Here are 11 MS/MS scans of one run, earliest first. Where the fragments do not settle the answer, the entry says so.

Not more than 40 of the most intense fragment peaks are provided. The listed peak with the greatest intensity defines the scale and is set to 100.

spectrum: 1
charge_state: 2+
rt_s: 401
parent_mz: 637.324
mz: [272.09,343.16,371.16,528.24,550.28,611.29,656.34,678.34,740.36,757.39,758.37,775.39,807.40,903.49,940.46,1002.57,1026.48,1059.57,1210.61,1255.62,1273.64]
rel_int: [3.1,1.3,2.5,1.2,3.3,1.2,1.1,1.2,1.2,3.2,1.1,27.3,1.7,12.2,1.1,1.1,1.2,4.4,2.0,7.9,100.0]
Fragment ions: {"y5": 550.28, "y6": 678.34, "y7": 775.39, "y8": 903.49, "y10": 1059.57, "b3": 272.09, "b4": 371.16, "b10": 1026.48, "y7-H2O": 757.39, "y7-NH3": 758.37, "b8-H2O": 807.40, "a4": 343.16, "prec": 1273.64, "int(PQTNS)": 528.24}
Candidates:
  (+27.99)-ADGVKPQTNSTK - 0.85
  none of these - 0.15
Calculated monoisotopic mass: 1272.6310 Da
Share of listed intensity explained: 91%
Protein's organism: Mus musculus
Order taken from the database: A1-D2, T8-S10, T11-K12

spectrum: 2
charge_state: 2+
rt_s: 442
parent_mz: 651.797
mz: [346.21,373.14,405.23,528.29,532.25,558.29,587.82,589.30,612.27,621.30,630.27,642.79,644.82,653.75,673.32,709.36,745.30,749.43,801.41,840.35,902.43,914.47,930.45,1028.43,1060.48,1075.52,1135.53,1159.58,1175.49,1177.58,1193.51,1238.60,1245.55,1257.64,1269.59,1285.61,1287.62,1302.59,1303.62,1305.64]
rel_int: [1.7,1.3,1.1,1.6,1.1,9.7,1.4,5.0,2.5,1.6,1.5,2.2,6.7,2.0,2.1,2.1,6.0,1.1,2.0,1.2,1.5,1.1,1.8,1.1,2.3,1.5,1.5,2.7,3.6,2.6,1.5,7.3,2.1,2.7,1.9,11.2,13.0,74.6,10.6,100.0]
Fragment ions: {"y3": 346.21, "y5": 558.29, "y6": 673.32, "y7": 801.41, "y8": 930.45, "y11": 1245.55, "b4": 373.14, "b6": 630.27, "b7": 745.30, "b6-H2O": 612.27, "prec-H2O(2+)": 642.79}
Candidates:
  GGEEEKDPDAQK - 0.90
Calculated monoisotopic mass: 1301.5735 Da
Share of listed intensity explained: 11%
Protein's organism: Mus musculus
Specificity: one end was not made by the enzyme
Order taken from the database: G2-E4, P8-D9, A10-K12

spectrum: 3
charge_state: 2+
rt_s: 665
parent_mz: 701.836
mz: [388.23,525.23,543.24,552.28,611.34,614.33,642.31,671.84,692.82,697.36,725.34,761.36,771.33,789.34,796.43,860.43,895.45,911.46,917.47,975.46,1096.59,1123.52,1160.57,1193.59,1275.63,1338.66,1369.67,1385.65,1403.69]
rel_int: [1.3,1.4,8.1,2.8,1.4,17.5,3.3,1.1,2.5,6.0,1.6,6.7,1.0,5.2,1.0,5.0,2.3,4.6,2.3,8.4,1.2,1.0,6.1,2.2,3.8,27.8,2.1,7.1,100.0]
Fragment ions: {"y3": 388.23, "y5": 614.33, "y6": 761.36, "y7": 860.43, "y8": 975.46, "y9(2+)": 552.28, "y10": 1160.57, "b5": 543.24, "b6": 642.31, "b7": 789.34, "y6-CH4SO": 697.36, "y7-CH4SO": 796.43, "y8-CH4SO": 911.46, "b5-H2O": 525.23, "b7-CH4SO": 725.34, "b7-H2O": 771.33}
Candidates:
  (+27.99)-VDGKDVM(+15.99)PEVNR - 0.85
  none of these - 0.15
Calculated monoisotopic mass: 1401.6558 Da
Share of listed intensity explained: 34%
Order taken from the database: V1-D2, P8-E9, V10-R12

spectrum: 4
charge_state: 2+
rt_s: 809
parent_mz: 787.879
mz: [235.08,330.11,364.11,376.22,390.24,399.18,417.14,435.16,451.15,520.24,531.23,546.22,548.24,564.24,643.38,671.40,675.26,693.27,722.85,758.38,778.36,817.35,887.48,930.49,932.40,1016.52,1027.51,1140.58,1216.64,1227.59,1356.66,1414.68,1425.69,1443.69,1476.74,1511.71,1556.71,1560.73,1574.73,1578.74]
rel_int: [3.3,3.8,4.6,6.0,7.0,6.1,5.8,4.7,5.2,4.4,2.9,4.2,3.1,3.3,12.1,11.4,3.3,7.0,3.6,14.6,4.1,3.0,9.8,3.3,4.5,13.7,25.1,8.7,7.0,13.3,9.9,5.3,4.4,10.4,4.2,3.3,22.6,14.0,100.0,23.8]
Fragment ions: {"y4": 376.22, "y7": 643.38, "y10": 930.49, "y11": 1027.51, "y12": 1140.58, "y14": 1356.66, "y15": 1443.69, "b4": 435.16, "b5": 548.24, "y15-H2O": 1425.69, "b3-H2O": 330.11, "b4-H2O": 417.14, "a5": 520.24, "prec": 1574.73}
Candidates:
  MSESLD(-18.01)TADPAVTGAK - 0.85
  none of these - 0.15
Calculated monoisotopic mass: 1573.7294 Da
Share of listed intensity explained: 50%
Protein's organism: Mus musculus
Order taken from the database: E3-S4, T7-D9, P10-V12, T13-K16

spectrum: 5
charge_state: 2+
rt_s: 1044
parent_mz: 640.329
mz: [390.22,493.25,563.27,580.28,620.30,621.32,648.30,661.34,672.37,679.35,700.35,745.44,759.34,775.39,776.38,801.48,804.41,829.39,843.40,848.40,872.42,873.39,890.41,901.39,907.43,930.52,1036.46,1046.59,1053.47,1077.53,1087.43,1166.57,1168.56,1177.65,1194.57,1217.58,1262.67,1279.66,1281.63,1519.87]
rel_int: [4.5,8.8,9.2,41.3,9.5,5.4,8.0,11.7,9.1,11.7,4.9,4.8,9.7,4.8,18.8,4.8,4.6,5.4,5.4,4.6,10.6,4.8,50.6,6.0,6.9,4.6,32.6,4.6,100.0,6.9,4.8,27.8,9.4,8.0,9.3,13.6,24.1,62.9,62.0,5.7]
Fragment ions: {"y4": 493.25, "y5": 580.28, "y6": 679.35, "y7": 776.38, "y8": 890.41, "y9": 1053.47, "y10": 1166.57, "b6": 700.35, "y6-H2O": 661.34, "y7-NH3": 759.34, "y8-H2O": 872.42, "y8-NH3": 873.39, "y9-NH3": 1036.46, "a6": 672.37}
Candidates:
  LLYNN(-17.03)VSNFGR - 0.75
  none of these - 0.25

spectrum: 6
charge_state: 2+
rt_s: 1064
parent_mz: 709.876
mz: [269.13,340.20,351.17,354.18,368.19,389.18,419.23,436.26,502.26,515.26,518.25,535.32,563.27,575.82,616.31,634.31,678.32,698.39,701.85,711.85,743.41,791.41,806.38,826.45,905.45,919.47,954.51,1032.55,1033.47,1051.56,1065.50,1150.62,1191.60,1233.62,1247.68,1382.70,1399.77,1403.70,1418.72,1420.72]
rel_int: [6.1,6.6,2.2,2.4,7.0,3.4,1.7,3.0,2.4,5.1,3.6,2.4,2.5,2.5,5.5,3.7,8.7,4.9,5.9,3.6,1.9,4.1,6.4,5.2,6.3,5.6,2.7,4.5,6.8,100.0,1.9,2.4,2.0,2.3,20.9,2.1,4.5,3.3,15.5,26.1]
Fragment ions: {"y3": 436.26, "y4": 535.32, "y5": 698.39, "y6": 826.45, "y7": 954.51, "y8": 1051.56, "y9": 1150.62, "y9(2+)": 575.82, "y10": 1247.68, "b3": 269.13, "b4": 368.19, "y3-NH3": 419.23, "b4-NH3": 351.17, "a4": 340.20, "int(PQQ)": 354.18, "int(PQQYV)": 616.31, "int(PQQYVW(+3.99))": 806.38}
Candidates:
  GNPVPQQYVW(+3.99)VK - 0.85
  none of these - 0.15
Calculated monoisotopic mass: 1417.7354 Da
Share of listed intensity explained: 59%
Protein's organism: Mus musculus
Order taken from the database: G1-N2, W10-K12

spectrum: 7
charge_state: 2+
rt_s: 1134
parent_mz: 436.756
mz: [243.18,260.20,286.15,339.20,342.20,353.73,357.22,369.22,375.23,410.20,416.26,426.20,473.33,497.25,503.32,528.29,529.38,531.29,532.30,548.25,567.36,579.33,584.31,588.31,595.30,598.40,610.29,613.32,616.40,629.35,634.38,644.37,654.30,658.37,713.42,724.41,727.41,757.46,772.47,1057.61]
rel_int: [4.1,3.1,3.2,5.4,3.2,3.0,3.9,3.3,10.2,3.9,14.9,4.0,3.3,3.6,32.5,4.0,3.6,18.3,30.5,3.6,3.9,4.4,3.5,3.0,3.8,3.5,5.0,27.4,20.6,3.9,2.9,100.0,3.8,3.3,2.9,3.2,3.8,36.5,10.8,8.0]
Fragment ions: {"y2": 260.20, "y3": 375.23, "y4": 503.32, "y5": 616.40, "b5": 613.32, "b5-H2O": 595.30, "a3": 342.20}
Candidates:
  (+27.99)-DLIKDLK - 0.85
  none of these - 0.15
Calculated monoisotopic mass: 871.5015 Da
Share of listed intensity explained: 24%
Order taken from the database: D1-L2, L6-K7

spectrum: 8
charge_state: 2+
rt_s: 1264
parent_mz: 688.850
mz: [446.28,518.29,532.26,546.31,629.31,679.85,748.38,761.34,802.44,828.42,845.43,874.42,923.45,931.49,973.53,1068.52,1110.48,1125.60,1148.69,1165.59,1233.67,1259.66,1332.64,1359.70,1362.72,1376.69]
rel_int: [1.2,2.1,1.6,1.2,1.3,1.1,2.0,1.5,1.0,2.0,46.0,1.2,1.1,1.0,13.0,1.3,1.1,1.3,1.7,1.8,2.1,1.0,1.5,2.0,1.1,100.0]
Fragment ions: {"y4": 518.29, "y6": 748.38, "y7": 845.43, "y8": 973.53, "b4": 532.26, "b5": 629.31, "prec": 1376.69}
Candidates:
  C(+39.99)FIKPTETLER - 0.75
  none of these - 0.25

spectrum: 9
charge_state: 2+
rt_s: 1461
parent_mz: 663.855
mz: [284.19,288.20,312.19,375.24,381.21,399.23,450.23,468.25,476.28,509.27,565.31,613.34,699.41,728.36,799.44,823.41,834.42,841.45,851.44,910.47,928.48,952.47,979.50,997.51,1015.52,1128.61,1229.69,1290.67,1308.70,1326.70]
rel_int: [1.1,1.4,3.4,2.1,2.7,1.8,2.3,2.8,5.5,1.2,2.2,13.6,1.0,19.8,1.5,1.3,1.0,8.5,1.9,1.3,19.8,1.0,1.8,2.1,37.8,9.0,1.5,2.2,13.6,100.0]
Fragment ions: {"y3": 375.24, "y4": 476.28, "y5": 613.34, "y6": 728.36, "y7": 841.45, "y8": 928.48, "y9": 1015.52, "y10": 1128.61, "b3": 312.19, "b4": 399.23, "b9": 952.47, "y8-H2O": 910.47, "y9-H2O": 997.51, "b4-H2O": 381.21, "b5-H2O": 468.25, "prec": 1326.70}
Candidates:
  (+27.99)-GLLSSLDHTSIR - 0.85
  none of these - 0.15
Calculated monoisotopic mass: 1325.6939 Da
Share of listed intensity explained: 87%
Protein's organism: Mus musculus
Order taken from the database: G1-L2, S10-R12

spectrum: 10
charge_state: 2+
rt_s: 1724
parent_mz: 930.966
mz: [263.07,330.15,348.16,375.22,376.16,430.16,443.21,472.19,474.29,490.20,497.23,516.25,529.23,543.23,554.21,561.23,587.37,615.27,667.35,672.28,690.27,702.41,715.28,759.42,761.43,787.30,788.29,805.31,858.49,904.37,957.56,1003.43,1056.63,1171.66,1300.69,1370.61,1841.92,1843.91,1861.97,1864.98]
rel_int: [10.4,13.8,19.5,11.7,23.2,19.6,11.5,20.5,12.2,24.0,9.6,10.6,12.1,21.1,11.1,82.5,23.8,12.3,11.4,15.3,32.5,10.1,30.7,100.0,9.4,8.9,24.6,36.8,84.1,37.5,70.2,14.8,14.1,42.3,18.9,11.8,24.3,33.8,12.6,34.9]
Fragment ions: {"y3": 375.22, "y4": 474.29, "y5": 587.37, "y6": 702.41, "y7": 759.42, "y8": 858.49, "y9": 957.56, "y10": 1056.63, "y11": 1171.66, "y12": 1300.69, "b2": 263.07, "b3": 376.16, "b4": 490.20, "b5": 561.23, "b6": 690.27, "b7": 805.31, "b8": 904.37, "b9": 1003.43, "b4-H2O": 472.19, "b5-CH4SO": 497.23, "b5-H2O": 543.23, "b6-H2O": 672.28, "b7-H2O": 787.30, "b7-NH3": 788.29, "b13-NH3": 1370.61, "a3": 348.16, "int(NAED)": 430.16}
Candidates:
  (+27.99)-M(+15.99)SINAEDVVVGDLVEVK - 0.65
  M(+15.99)S(+27.99)INAEDVVVGDLVEVK - 0.05
  none of these - 0.30
Localization is not certain.

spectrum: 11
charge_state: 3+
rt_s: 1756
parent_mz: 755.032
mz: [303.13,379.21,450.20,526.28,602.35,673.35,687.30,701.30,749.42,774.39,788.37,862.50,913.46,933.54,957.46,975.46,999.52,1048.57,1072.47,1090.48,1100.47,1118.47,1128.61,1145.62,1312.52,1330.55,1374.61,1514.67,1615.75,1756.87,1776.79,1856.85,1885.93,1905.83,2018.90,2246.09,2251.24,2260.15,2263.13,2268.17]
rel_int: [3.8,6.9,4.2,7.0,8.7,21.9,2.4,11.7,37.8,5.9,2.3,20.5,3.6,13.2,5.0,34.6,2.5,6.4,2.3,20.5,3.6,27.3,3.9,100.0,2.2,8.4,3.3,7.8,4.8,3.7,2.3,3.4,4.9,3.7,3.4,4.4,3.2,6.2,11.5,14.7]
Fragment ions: {"y5": 602.35, "y6": 749.42, "y7": 862.50, "y8": 933.54, "y9": 1048.57, "y10": 1145.62, "b4": 379.21, "b5": 526.28, "b6": 673.35, "b7": 774.39, "b10": 1118.47, "b12": 1330.55, "b13(2+)": 701.30, "b14": 1514.67, "b10-H2O": 1100.47, "a10": 1090.48}
Candidates:
  AAHVFFTD(-18.01)SC(+57.02)PDALFNELVK - 0.50
  AAHVFFTDS(-18.01)C(+57.02)PDALFNELVK - 0.35
  none of these - 0.15
Localization is not certain.
Protein's organism: Mus musculus

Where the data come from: Biological source: Mus musculus. Brain tissue sonicated in urea/SDS lysis buffer, lipid and nucleic acid removal, pre-clearing, enrichment of azide-labelled proteins on DBCO agarose beads, digestion, desalting; nanoElute C18 25 cm, 32 min gradient, timsTOF Pro DDA-PASEF. Conditions of this sample: extract: BONCAT-labelled protein enrichment (DBCO beads). The digest was prepared with trypsin. Instrument for these spectra: timsTOF Pro.